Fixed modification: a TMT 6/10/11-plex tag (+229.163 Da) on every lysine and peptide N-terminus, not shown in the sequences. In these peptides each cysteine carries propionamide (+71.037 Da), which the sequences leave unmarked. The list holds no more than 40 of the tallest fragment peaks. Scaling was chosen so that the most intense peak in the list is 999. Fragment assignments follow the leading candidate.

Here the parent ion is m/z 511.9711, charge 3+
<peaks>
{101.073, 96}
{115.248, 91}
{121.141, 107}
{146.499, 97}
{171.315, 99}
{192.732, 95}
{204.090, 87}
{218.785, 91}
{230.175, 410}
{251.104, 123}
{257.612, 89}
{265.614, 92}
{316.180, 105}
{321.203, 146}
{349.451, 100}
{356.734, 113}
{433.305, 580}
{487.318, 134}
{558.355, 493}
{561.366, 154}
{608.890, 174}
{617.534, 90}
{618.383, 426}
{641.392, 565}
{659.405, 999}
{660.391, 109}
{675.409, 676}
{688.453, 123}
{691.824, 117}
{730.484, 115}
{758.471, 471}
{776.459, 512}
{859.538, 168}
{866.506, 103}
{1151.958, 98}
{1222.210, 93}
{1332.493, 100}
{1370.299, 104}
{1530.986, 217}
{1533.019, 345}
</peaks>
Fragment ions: y2 +KG = 433.305, y3 +Q = 561.366, y4 +G = 618.383, y5 +G = 675.409, y6 +T = 776.459, b3 +GLS = 487.318, b4 +A = 558.355, b5 +T = 659.405, b6 +V = 758.471, b5-18 = 641.392, a6 = 730.484, immonium Q = 101.073, intact tag = 230.175
Best candidate: GLSATVTGGQKG
Confidence: very high
Modifications: only the fixed ones
Calculated monoisotopic mass: 1532.8928 Da
Mass error: -0.9 ppm
Cleavages seen: 8 of 11
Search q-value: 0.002
Protein match: Myelin proteolipid protein (Plp1, P60202)
Location: 112-123
Protein's organism: Mus musculus
Termini: one end was not made by the enzyme
Residues whose order the peaks leave open: G1-S3, K11-G12

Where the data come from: Organism: Mus musculus. Myelin purified from brain by sucrose gradient; acetone precipitation, DTT reduction, acrylamide alkylation, trypsin digestion, TMTsixplex labelling, OFFGEL fractionation (12 fractions), StageTip desalting; Easy-nLC C18 60 min gradient, Orbitrap Velos HCD top10. Recorded for this sample: material: brain myelin; mixed conditions: wild type and FA2H knockout at 6, 13 and 17 months. Cleavage enzyme: trypsin. MS/MS acquired on LTQ Orbitrap Velos. Fragments with a clear isotope pattern were recalculated as singly charged ions.